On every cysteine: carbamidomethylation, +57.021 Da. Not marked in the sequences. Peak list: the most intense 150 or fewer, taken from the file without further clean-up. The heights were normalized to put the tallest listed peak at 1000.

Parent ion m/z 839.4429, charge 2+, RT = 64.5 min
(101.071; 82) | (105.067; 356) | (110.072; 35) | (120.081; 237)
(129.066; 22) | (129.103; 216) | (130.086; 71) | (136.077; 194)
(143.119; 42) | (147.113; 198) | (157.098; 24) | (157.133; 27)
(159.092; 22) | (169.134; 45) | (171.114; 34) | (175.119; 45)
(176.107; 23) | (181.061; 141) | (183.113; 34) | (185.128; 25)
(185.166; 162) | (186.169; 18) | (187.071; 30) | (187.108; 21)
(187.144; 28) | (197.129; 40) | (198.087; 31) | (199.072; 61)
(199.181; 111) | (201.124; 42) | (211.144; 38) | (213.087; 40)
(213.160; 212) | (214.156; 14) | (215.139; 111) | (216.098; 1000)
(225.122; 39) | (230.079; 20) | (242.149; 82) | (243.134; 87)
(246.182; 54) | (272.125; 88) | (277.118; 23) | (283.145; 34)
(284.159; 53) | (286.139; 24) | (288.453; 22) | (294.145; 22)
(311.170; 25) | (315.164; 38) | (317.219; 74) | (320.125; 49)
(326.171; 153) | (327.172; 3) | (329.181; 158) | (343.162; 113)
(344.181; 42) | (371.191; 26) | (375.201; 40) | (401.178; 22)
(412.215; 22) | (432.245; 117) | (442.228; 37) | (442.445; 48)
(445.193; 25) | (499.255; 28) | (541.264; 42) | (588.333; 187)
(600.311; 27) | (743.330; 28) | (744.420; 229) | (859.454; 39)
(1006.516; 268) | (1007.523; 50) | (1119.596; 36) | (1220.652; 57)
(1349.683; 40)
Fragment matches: 147.11: y1 +K; 246.18: y2 +V; 317.22: y3 +A; 432.25: y4 +D; 588.33: y6 +GV; 744.42: y8 +GV; 859.45: y9 +N(deam); 1006.52: y10 +F; 1119.60: y11 +I; 1220.65: y12 +T; 1349.68: y13 +E; 216.10: b2 +SQ; 329.18: b3 +L; 129.10: y1-H2O; 130.09: y1-NH3; 198.09: b2-H2O; 199.07: b2-NH3; 311.17: b3-H2O; 541.26: b5-H2O; 143.12: int. AV-CO; 157.10: int. GV; 171.11: int. AV; 187.07: int. DA; 187.14: int. TI-CO; 197.13: int. TI-H2O; 214.16: int. QL-CO; 215.14: int. TI; 225.12: int. LE-H2O; 242.15: int. QL; 243.13: int. LE; 272.13: int. N(deam)GV; 286.14: int. VDA; 320.13: int. FN(deam)G; 326.17: int. LET-H2O; 343.16: int. GVDA; 344.18: int. LET; 371.19: int. QLE; 101.07: imm. Q; 120.08: imm. F; 327.17: int. LET-H2O iso1; 1007.52: y10 iso1
Possible peptides:
  SQLETIFN(deam)GVGVDAVK (99%)
Monoisotopic mass: 1676.8621 Da | Mass error: +5.4 ppm | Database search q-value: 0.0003 | Protein: pyridoxal kinase (pdxK, A0A0B7GWD6) | Observed mass: 1676.871 Da | Stretches of unproven order: S1-Q2, G9-V10, G11-V12

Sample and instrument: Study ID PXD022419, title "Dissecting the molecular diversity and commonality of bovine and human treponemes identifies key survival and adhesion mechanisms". Recorded for this sample: material: cell pellet. The protein sample was treated with trypsin for digestion. Spectra were acquired on Q Exactive.